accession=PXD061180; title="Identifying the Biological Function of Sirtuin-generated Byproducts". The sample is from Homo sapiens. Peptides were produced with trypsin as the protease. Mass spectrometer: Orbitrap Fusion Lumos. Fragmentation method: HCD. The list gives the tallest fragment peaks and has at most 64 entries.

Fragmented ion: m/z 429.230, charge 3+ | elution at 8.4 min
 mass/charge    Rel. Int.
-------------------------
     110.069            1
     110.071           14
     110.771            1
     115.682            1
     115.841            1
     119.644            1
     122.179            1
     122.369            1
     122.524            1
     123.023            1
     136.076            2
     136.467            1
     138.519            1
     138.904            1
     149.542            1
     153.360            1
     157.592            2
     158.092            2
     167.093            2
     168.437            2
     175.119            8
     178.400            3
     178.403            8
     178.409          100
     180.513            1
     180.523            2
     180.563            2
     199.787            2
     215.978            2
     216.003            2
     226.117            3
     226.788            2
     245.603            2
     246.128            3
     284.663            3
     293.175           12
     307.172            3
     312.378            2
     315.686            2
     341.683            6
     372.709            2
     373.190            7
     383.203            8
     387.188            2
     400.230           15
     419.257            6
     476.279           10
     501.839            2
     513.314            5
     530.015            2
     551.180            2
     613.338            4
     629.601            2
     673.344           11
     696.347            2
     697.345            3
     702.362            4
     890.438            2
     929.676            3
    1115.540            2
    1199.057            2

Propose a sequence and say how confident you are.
{"(tmtpro)-NGHC(cam)IPQR": "almost certain"}

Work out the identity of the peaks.
175.119 -> y(1), 400.230 -> y(3), 513.314 -> y(4), 673.344 -> y(5), 419.257 -> b(1), 476.279 -> b(2), 613.338 -> b(3), 307.172 -> b(3)++, 387.188 -> b(4)++, 158.092 -> y(1)-NH3, 383.203 -> y(3)-NH3, 110.071 -> immonium H

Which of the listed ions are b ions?
b1, b2, b3 and b4.

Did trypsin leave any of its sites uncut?
None.

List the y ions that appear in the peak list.
y1, y3, y4 and y5.

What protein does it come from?
Sortilin-related receptor (SORL1, Q92673), residues 1208 to 1215.